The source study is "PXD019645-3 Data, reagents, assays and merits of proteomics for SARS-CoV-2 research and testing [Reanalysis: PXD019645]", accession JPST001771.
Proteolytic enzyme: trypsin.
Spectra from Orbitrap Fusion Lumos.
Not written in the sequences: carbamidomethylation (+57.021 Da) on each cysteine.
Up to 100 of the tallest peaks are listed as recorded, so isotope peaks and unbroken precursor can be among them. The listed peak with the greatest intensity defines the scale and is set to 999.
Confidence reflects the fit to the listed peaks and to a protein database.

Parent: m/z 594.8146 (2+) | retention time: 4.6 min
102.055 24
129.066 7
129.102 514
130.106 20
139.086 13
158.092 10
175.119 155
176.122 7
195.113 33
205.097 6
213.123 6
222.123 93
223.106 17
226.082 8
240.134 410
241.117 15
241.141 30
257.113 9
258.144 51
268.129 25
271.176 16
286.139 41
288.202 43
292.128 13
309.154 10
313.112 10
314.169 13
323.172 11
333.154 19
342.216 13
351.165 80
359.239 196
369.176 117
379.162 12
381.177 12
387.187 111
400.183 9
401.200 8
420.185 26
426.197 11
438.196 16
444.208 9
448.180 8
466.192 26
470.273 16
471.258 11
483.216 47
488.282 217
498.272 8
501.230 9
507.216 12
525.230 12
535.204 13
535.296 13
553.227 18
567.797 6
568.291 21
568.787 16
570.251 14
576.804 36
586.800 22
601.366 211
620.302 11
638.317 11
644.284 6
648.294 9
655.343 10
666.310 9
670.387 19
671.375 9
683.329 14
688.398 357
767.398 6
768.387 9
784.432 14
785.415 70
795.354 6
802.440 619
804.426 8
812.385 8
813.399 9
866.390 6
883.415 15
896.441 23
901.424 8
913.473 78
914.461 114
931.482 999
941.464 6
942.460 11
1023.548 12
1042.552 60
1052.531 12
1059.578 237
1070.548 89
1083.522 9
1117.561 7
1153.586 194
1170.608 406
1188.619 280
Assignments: {"175.119": "y1+", "288.202": "y2+", "359.239": "y3+", "488.282": "y4+", "601.366": "y5+", "688.398": "y6+", "802.440": "y7+", "931.482": "y8+", "1059.578": "y9+", "258.144": "b2+", "387.187": "b3+", "501.230": "b4+", "901.424": "b8+", "158.092": "y1-NH3+", "271.176": "y2-NH3+", "342.216": "y3-NH3+", "470.273": "y4-H2O+", "471.258": "y4-NH3+", "670.387": "y6-H2O+", "671.375": "y6-NH3+", "784.432": "y7-H2O+", "785.415": "y7-NH3+", "913.473": "y8-H2O+", "914.461": "y8-NH3+", "1042.552": "y9-NH3+", "240.134": "b2-H2O+", "241.117": "b2-NH3+", "369.176": "b3-H2O+", "483.216": "b4-H2O+", "570.251": "b5-H2O+", "683.329": "b6-H2O+", "812.385": "b7-H2O+", "883.415": "b8-H2O+", "102.055": "a1+", "1188.619": "parent+", "314.169": "int. LEA", "401.200": "int. SLEA", "444.208": "int. ENSL", "176.122": "y1+ isotope"}
Proposed peptides: {"EKENSLEAIR": "confident, 99%"}
Calculated monoisotopic mass: 1187.6146 Da | Precursor error: +0.0 ppm | Intensity explained: 68% | Cleavages seen: 9 of 9 | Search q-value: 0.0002 | Measured neutral mass: 1187.615 Da